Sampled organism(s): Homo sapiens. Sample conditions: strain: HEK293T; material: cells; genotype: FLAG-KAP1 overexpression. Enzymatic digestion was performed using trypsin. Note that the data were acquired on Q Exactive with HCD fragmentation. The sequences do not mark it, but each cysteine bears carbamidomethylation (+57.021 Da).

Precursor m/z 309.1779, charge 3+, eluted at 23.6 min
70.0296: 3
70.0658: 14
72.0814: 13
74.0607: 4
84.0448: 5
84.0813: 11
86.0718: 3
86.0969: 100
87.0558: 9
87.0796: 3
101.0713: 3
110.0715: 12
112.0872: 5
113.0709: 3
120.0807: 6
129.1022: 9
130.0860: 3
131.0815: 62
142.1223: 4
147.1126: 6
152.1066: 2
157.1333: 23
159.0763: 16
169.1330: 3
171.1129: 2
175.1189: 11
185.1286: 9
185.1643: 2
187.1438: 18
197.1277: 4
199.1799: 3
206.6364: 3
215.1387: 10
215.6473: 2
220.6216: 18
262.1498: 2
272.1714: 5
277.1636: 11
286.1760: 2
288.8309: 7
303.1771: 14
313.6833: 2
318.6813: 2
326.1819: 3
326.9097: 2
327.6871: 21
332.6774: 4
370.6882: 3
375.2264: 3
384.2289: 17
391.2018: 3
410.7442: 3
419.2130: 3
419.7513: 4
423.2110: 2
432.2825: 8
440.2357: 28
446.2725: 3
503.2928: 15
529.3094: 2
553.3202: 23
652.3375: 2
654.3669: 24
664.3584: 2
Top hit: SALTLHQR - very high, 99%
Mods: none
Chemical formula: C39H68N14O12
Error: -2.4 ppm
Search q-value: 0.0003
Measured neutral mass: 924.512 Da
Order taken from the database: none
Peak labels:
ion	m/z
imm(L/I)	86.0969
a2	131.0815
y3	440.2357
y5	654.3669
int(AL-CO)	157.1333
y4	553.3202
y5^2	327.6871
int(LT-CO)	187.1438
y3^2	220.6216
y6^2	384.2289
b2	159.0763
y2	303.1771
imm(H)	110.0715
y4^2	277.1636
y1	175.1189
int(LT)	215.1387
int(AL)	185.1286
imm(Q-NH3)	84.0448
imm(R-NH3)	112.0872
int(LT-H2O)	197.1277
imm(T)	74.0607
y7^2	419.7513
y6-H2O^2	375.2264
imm(Q)	101.0713
y7-H2O^2	410.7442
y3-NH3	423.2110
int(ALT)	286.1760
y5-H2O^2	318.6813